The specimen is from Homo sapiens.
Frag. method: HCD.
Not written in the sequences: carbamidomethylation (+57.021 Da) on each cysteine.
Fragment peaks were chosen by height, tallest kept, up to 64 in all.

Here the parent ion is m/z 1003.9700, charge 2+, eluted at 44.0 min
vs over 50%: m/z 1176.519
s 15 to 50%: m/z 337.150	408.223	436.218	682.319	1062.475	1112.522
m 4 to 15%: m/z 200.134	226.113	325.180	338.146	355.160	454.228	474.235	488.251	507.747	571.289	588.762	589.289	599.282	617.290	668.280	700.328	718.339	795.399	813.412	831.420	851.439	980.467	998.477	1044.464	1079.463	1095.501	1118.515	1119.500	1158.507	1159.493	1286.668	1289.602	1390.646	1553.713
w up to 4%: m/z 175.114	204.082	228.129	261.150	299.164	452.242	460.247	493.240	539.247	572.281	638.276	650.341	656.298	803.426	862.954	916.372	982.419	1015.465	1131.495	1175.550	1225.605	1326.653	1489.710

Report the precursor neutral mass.
Neutral mass = 2 × (m/z − 1.00728) = 2005.925 Da.

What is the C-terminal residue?
Asparagine (N).

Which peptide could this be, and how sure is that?
EPQVYTLPPSQEEM[Oxidation]TKN
Reliability: firm

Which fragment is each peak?
m/z 1176.52: y10
m/z 337.15: b3-H2O
m/z 436.22: b4-H2O
m/z 1112.52: y10-CH4SO
m/z 700.33: b6-H2O
m/z 813.41: b7-H2O
m/z 1159.49: y10-NH3
m/z 599.28: b5-H2O
m/z 1289.60: y11
m/z 1553.71: y13
m/z 1390.65: y12
m/z 454.23: b4
m/z 831.42: b7
m/z 1079.46: y9
m/z 355.16: b3
m/z 1158.51: y10-H2O
m/z 617.29: b5
m/z 718.34: b6
m/z 488.25: internal PQVY
m/z 588.76: y10(2+)
m/z 982.42: y8
m/z 539.25: internal PPSQE
m/z 1326.65: y12-CH4SO
m/z 1489.71: y13-CH4SO
m/z 803.43: a7
m/z 638.28: y5
m/z 1225.61: y11-CH4SO
m/z 1015.47: y9-CH4SO

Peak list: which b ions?
b3, b4, b5, b6 and b7.